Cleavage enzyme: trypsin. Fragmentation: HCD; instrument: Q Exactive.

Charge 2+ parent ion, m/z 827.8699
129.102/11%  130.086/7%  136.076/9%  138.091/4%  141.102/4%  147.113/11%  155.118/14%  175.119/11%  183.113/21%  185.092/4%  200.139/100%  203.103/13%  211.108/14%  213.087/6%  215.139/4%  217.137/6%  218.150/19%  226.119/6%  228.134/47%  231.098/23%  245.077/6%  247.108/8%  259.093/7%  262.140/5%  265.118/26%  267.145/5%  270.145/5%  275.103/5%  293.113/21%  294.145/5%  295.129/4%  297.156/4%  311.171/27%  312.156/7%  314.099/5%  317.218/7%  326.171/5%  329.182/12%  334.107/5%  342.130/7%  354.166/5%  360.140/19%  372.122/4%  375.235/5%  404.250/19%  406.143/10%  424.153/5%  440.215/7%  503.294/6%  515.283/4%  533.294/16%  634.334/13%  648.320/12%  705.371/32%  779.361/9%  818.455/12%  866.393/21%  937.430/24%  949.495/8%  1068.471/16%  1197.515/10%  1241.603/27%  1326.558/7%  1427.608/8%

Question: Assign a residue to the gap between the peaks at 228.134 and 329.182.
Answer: Observed 101.048, residue mass 101.048, matched to threonine (T).

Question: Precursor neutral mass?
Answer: (m/z − 1.00728) × 2 = 1653.725 Da.

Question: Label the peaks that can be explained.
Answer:
  147.113 y(1)
  218.150 y(2)
  317.218 y(3)
  404.250 y(4)
  533.294 y(5)
  648.320 y(6)
  779.361 y(7)
  866.393 y(8)
  937.430 y(9)
  1068.471 y(10)
  1197.515 y(11)
  1326.558 y(12)
  1427.608 y(13)
  228.134 b(2)
  329.182 b(3)
  129.102 y(1)-H2O
  130.086 y(1)-NH3
  515.283 y(5)-H2O
  211.108 b(2)-NH3
  311.171 b(3)-H2O
  312.156 b(3)-NH3
  440.215 b(4)-H2O
  200.139 a(2)
  203.103 internal TE-CO
  213.087 internal TE-H2O
  215.139 internal LT
  231.098 internal TE
  245.077 internal DE
  259.093 internal EE
  334.107 internal SMD
  342.130 internal TEE-H2O
  360.140 internal TEE

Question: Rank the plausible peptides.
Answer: NLTEEMASMDESVAK (high)

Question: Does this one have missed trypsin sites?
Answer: None.

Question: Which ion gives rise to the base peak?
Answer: The ion a(2) accounts for m/z 200.139: the first 2 residues (NL), charge 1+, minus CO.

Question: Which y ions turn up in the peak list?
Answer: y1, y2, y3, y4, y5, y6, y7, y8, y9, y10, y11, y12 and y13.